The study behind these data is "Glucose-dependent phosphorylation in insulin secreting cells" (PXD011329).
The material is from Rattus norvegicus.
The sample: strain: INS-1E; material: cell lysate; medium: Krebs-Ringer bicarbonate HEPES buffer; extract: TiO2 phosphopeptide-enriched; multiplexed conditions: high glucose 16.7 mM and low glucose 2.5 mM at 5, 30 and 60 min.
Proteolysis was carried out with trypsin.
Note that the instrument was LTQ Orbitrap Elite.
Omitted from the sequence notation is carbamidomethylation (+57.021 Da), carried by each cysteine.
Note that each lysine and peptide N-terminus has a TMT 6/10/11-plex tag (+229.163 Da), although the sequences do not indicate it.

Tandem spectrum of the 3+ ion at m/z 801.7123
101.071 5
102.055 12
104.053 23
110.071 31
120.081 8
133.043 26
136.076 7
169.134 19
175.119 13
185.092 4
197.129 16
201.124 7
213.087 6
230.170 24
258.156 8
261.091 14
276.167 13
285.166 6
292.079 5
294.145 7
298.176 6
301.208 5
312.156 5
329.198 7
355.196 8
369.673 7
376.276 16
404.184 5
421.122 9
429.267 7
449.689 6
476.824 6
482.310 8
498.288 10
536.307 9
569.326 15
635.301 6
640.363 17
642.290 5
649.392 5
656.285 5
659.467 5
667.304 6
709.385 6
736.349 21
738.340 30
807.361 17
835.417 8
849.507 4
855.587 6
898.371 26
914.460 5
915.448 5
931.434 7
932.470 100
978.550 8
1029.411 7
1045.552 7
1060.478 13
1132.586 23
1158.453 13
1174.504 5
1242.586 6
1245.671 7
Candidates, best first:
- AQS[Phospho]AACMEISLPVTTEETR	99%
Mods: phosphorylation on S3
Calculated monoisotopic mass: 2402.1062 Da
Precursor error: +3.7 ppm
Intensity explained: 71%
Backbone bonds with an ion: 15 of 18
Taxon: Rattus norvegicus
Measured neutral mass: 2402.115 Da
Order not fixed by the main ion series: S3-A4, T15-E17
Peak identities:
101.071 5 Q immonium
102.055 12 E immonium
104.053 23 M immonium
110.071 31 unassigned
120.081 8 unassigned
133.043 26 C(cam) immonium
136.076 7 unassigned
169.134 19 internal PV-CO
175.119 13 y1+
185.092 4 unassigned
197.129 16 internal PV
201.124 7 internal IS
213.087 6 unassigned
230.170 24 intact tag
258.156 8 y2-H2O+
261.091 14 internal ME
276.167 13 y2+
285.166 6 unassigned
292.079 5 internal CM
294.145 7 unassigned
298.176 6 internal SLP
301.208 5 b1+
312.156 5 unassigned
329.198 7 unassigned
355.196 8 unassigned
369.673 7 unassigned
376.276 16 unassigned
404.184 5 unassigned
421.122 9 internal CME
429.267 7 b2+
449.689 6 unassigned
476.824 6 unassigned
482.310 8 unassigned
498.288 10 b3-H3PO4+
536.307 9 unassigned
569.326 15 b4-H3PO4+
635.301 6 y5+
640.363 17 b5-H3PO4+
642.290 5 unassigned
649.392 5 unassigned
656.285 5 unassigned
659.467 5 unassigned
667.304 6 b4+
709.385 6 unassigned
736.349 21 y6+
738.340 30 b5+
807.361 17 unassigned
835.417 8 y7+
849.507 4 unassigned
855.587 6 unassigned
898.371 26 b6+
914.460 5 y8-H2O+
915.448 5 y8-NH3+
931.434 7 b7-H3PO4+
932.470 100 y8+
978.550 8 unassigned
1029.411 7 b7+
1045.552 7 y9+
1060.478 13 b8-H3PO4+
1132.586 23 y10+
1158.453 13 b8+
1174.504 5 unassigned
1242.586 6 unassigned
1245.671 7 y11+